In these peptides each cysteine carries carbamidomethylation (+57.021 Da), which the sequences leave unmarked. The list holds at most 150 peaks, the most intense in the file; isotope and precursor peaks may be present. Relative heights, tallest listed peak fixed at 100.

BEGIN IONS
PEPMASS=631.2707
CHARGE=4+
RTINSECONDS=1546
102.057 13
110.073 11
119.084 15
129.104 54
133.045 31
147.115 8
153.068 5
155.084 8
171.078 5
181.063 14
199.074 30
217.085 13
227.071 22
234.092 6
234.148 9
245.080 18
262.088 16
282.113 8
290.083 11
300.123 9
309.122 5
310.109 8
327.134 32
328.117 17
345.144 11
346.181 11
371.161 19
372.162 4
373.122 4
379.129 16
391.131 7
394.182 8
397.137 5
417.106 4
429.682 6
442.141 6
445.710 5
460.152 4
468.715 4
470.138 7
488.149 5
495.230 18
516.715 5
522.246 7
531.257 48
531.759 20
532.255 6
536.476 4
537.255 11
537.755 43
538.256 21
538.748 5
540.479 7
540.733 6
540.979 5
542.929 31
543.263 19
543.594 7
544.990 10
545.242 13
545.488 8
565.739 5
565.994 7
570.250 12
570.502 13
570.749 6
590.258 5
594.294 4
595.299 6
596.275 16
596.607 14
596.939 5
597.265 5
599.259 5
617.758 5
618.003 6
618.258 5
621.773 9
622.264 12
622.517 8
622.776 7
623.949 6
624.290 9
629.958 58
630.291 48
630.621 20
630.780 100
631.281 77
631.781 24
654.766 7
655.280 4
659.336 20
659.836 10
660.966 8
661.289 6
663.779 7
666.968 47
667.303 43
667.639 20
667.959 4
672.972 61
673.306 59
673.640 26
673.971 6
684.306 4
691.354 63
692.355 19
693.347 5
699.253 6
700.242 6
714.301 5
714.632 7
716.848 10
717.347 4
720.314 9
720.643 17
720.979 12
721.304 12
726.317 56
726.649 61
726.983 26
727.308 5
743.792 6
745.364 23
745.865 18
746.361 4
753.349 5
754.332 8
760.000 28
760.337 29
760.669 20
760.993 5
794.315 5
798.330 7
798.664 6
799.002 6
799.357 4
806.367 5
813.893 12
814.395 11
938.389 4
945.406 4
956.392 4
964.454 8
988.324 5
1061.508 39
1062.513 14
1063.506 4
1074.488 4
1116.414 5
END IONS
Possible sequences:
- EDTCETCHGN[Deamidated]GAKPGTDPVTCSK - very strong, 98%
Formula: C98H156N30O42S3; Precursor mass error: +15.1 ppm; Intensity explained: 53%
Fragment ions: [(102.057, "a1"), (110.073, "imm H"), (129.104, "y1-H2O"), (133.045, "imm C(cam)"), (147.115, "y1"), (155.084, "internal-PG"), (217.085, "a2"), (227.071, "b2-H2O"), (234.092, "internal-TC-CO"), (234.148, "y2"), (245.080, "b2"), (262.088, "internal-TC"), (290.083, "internal-CE"), (328.117, "b3-H2O"), (346.181, "y6^2"), (371.161, "internal-PGTD"), (372.162, "internal-PGTD M+1"), (373.122, "internal-TCE-H2O"), (391.131, "internal-TCE"), (394.182, "y3"), (445.710, "y8-NH3^2"), (488.149, "b4-H2O"), (495.230, "y4"), (531.257, "y10^2"), (531.759, "y10^2 M+1"), (542.929, "y16^3"), (543.263, "y16^3 M+1"), (543.594, "y16^3 M+2"), (544.990, "y20^4"), (545.242, "y20^4 M+1"), (545.488, "y20^4 M+2"), (570.250, "y21^4"), (570.502, "y21^4 M+1"), (570.749, "y21^4 M+2"), (594.294, "y5"), (596.275, "y17^3"), (596.607, "y17^3 M+1"), (596.939, "y17^3 M+2"), (659.336, "y13^2"), (659.836, "y13^2 M+1"), (672.972, "y19^3"), (673.306, "y19^3 M+1"), (673.640, "y19^3 M+2"), (673.971, "y19^3 M+3"), (691.354, "y6"), (692.355, "y6 M+1"), (716.848, "y14^2"), (717.347, "y14^2 M+1"), (726.317, "y20^3"), (726.649, "y20^3 M+1"), (726.983, "y20^3 M+2"), (745.364, "y15^2"), (745.865, "y15^2 M+1"), (746.361, "y15^2 M+2"), (760.000, "y21^3"), (760.337, "y21^3 M+1"), (760.669, "y21^3 M+2"), (813.893, "y16^2"), (814.395, "y16^2 M+1"), (964.454, "y9"), (1061.508, "y10"), (1062.513, "y10 M+1")]

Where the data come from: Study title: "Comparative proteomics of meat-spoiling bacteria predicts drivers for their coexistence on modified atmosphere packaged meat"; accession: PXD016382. Conditions of this sample: material: bacterial cells; medium: meat simulation medium; time: exponential growth phase. Digestion was done with trypsin. Which instrument and fragmentation? Q Exactive HF-X and HCD.